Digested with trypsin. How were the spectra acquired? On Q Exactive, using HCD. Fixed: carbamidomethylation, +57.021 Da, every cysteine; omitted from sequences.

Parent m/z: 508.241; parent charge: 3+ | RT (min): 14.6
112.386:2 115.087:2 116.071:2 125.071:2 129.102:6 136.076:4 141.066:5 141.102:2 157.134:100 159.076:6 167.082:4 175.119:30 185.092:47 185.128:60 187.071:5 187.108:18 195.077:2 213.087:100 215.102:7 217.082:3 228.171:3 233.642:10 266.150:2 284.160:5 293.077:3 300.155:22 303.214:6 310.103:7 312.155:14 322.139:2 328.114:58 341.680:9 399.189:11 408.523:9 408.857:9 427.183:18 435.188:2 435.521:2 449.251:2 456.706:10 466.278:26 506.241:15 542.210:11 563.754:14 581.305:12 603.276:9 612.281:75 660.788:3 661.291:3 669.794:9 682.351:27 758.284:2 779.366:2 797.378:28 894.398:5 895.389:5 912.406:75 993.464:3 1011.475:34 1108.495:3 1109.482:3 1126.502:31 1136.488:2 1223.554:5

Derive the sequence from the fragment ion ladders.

The precursor is at m/z 508.241, its charge is 3+, and its neutral mass is 1521.701 Da.

Here is the y series, read from the C-terminus and starting from water plus a proton (19.018):
y1 175.119: +156.101 = R
y2 303.214: +128.095 = K
y3 466.278: +163.064 = Y
y4 581.305: +115.027 = D
y5 682.351: +101.046 = T
y6 797.378: +115.027 = D
y7 912.406: +115.028 = D
y8 1011.475: +99.069 = V
y9 1126.502: +115.027 = D
y10 1223.554: +97.052 = P
Mass difference, last y ion to MH+: 299.15 = possibly L/I + W

For the b series, read from the N-terminus and start from a proton (1.007):
b2 185.128: +184.121 = possibly A + L/I
b3 300.155: +115.027 = D

The steps fix <gap 184.121>DPDVDDTDYKR, where a mass stands for residues that they leave open.

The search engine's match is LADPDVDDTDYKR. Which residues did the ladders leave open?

184.121 = LA (calculated 184.121)
Whole peptide: calculated 1521.695 Da, measured 1521.701.

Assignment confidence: almost certain, 99%
Marked peaks: internal-DP 213.09; a_2 157.13; y_10^2 612.28; y_7 912.41; b_2 185.13; internal-DPD 328.11; internal-DP-CO 185.09; y_8 1011.48; y_9 1126.50; y_1 175.12; y_6 797.38; y_5 682.35; y_3 466.28; b_3 300.16; internal-DV-CO 187.11; internal-DPDV 427.18; y_8^2 506.24; internal-PDV 312.16; y_9^2 563.75; y_4 581.31; y_6^2 399.19; internal-PDVDD 542.21; y_3^2 233.64; y_7^2 456.71; y_10-H2O^2 603.28; y_5^2 341.68; y_11^2 669.79; y_10^3+i 408.86; y_10^3 408.52; internal-DV 215.10; internal-AD-CO 159.08; y_2 303.21; y_7-H2O 894.40; internal-AD 187.07; y_10 1223.55; Imm-Y 136.08; y_11-H2O^2+i 661.29; y_9-NH3 1109.48; y_9-H2O 1108.50; y_11-H2O^2 660.79; y_8-H2O 993.46; internal-DT 217.08; y_6-H2O 779.37; y_3-NH3 449.25